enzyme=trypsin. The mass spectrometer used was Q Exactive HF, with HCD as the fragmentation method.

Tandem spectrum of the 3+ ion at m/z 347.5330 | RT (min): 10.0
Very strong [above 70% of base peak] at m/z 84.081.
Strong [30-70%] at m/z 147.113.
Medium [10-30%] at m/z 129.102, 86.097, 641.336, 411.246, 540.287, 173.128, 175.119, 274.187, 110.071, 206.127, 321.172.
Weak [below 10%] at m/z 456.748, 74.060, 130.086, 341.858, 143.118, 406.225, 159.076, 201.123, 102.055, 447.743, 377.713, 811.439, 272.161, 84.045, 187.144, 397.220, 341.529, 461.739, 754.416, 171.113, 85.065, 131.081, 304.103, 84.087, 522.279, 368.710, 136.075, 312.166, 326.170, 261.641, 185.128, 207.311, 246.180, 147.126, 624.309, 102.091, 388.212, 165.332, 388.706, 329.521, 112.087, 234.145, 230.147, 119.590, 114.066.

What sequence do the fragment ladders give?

The precursor ion at m/z 347.5330 carries charge 3+, so its neutral mass is 1039.577 Da.

Here is the y series, read from the C-terminus and starting from water plus a proton (19.018):
y1 175.119: +156.101 = R
y2 274.187: +99.068 = V
y3 411.246: +137.059 = H
y4 540.287: +129.041 = E
y5 641.336: +101.049 = T
y6 754.416: +113.080 = L/I
y7 811.439: +57.023 = G
Whole peptide (MH+) minus the last y ion: 229.15 = tentatively K + T, order unknown

Together the steps give (229.15 Da)GLTEHVR, with each open stretch written as its mass. Mass does not tell L from I, so L stands for either.

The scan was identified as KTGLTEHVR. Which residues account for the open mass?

KT weighs 229.143, for the gap of 229.15.
Calculated mass 1039.577 Da; observed 1039.577 Da.

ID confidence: near certain, 99%
Annotation: 175.119 y1, 274.187 y2, 411.246 y3, 206.127 y3 2+, 540.287 y4, 641.336 y5, 321.172 y5 2+, 754.416 y6, 377.713 y6 2+, 811.439 y7, 406.225 y7 2+, 456.748 y8 2+, 230.147 b2, 522.279 y4-H2O, 261.641 y4-H2O 2+, 624.309 y5-NH3, 312.166 y5-H2O 2+, 368.710 y6-H2O 2+, 397.220 y7-H2O 2+, 447.743 y8-H2O 2+, 341.529 precursor-H2O 3+, 341.858 precursor-NH3 3+, 131.081 int TG-CO, 143.118 int GL-CO, 159.076 int TG, 171.113 int GL, 272.161 int TGL, 74.060 immonium T, 84.045 immonium E-H2O, 84.081 immonium K-NH3, 86.097 immonium L/I, 102.055 immonium E, 110.071 immonium H, 112.087 immonium R-NH3